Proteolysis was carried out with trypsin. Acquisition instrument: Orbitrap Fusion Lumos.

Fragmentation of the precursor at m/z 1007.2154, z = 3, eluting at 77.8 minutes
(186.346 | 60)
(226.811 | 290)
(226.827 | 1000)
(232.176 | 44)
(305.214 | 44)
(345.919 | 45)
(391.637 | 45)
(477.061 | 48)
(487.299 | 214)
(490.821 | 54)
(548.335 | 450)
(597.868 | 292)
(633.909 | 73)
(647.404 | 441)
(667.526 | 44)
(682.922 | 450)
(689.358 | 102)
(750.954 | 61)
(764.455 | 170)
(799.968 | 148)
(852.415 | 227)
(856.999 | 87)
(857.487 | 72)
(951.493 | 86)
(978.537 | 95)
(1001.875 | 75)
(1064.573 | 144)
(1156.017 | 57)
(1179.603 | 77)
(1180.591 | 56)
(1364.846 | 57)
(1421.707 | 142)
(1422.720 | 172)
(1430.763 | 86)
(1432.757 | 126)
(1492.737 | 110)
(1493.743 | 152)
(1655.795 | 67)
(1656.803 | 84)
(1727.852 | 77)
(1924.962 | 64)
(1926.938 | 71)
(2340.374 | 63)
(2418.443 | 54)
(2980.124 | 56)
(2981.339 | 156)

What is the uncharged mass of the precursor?
Computed: 3018.624 Da. Method: (m/z − 1.00728) × 3.

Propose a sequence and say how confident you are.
{"(+304.21)-SK(+304.21)GVDVVAYANQDLVYSDLAAGR": "confident"}

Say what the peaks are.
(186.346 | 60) [n/a]
(226.811 | 290) [n/a]
(226.827 | 1000) [n/a]
(232.176 | 44) [n/a]
(305.214 | 44) [cleaved tag]
(345.919 | 45) [n/a]
(391.637 | 45) [n/a]
(477.061 | 48) [n/a]
(487.299 | 214) [y5]
(490.821 | 54) [b4²⁺]
(548.335 | 450) [b5²⁺]
(597.868 | 292) [b6²⁺]
(633.909 | 73) [n/a]
(647.404 | 441) [b7²⁺]
(667.526 | 44) [n/a]
(682.922 | 450) [b8²⁺]
(689.358 | 102) [y7]
(750.954 | 61) [n/a]
(764.455 | 170) [b9²⁺]
(799.968 | 148) [b10²⁺]
(852.415 | 227) [y8]
(856.999 | 87) [b11²⁺]
(857.487 | 72) [n/a]
(951.493 | 86) [y9]
(978.537 | 95) [b13²⁺]
(1001.875 | 75) [n/a]
(1064.573 | 144) [y10]
(1156.017 | 57) [n/a]
(1179.603 | 77) [y11]
(1180.591 | 56) [n/a]
(1364.846 | 57) [b8]
(1421.707 | 142) [y13]
(1422.720 | 172) [y13 M+1]
(1430.763 | 86) [n/a]
(1432.757 | 126) [n/a]
(1492.737 | 110) [y14]
(1493.743 | 152) [y14 M+1]
(1655.795 | 67) [y15]
(1656.803 | 84) [y15 M+1]
(1727.852 | 77) [n/a]
(1924.962 | 64) [y18]
(1926.938 | 71) [n/a]
(2340.374 | 63) [n/a]
(2418.443 | 54) [n/a]
(2980.124 | 56) [n/a]
(2981.339 | 156) [n/a]

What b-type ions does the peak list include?
b4, b5, b6, b7, b8, b9, b10, b11 and b13.

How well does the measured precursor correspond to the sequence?
Error in ppm: -0.9 (calculated m/z 1007.2163).